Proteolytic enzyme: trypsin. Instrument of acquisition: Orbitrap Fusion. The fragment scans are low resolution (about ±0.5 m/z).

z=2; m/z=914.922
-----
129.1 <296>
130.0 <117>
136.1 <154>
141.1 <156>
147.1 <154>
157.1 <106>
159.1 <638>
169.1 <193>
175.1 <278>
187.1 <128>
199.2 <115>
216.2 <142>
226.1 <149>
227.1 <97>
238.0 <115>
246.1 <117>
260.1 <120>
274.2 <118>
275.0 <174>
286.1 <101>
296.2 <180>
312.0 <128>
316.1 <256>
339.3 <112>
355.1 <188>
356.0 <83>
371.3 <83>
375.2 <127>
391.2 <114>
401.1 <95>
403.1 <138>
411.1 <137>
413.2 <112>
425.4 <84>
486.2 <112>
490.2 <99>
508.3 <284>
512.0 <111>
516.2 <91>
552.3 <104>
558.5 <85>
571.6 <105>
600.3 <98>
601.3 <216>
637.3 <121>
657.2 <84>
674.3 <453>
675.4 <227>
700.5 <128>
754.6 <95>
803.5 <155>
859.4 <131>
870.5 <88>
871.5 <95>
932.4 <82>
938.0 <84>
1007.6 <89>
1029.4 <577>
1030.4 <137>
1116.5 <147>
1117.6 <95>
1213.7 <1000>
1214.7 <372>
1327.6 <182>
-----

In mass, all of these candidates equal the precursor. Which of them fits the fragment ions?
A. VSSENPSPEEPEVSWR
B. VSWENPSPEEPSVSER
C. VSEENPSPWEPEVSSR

The peptide is VSWENPSPEEPSVSER (B).

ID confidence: 0.99
Ion assignments: 157.1 is y1-H2O | 169.1 is b2-H2O | 175.1 is y1 | 187.1 is b2 | 355.1 is b3-H2O | 391.2 is y3 | 490.2 is y4 | 674.3 is y6 | 675.4 is y6 M+1 | 932.4 is y8 | 1029.4 is y9 | 1030.4 is y9 M+1 | 1116.5 is y10 | 1117.6 is y10 M+1 | 1213.7 is y11 | 1214.7 is y11 M+1 | 1327.6 is y12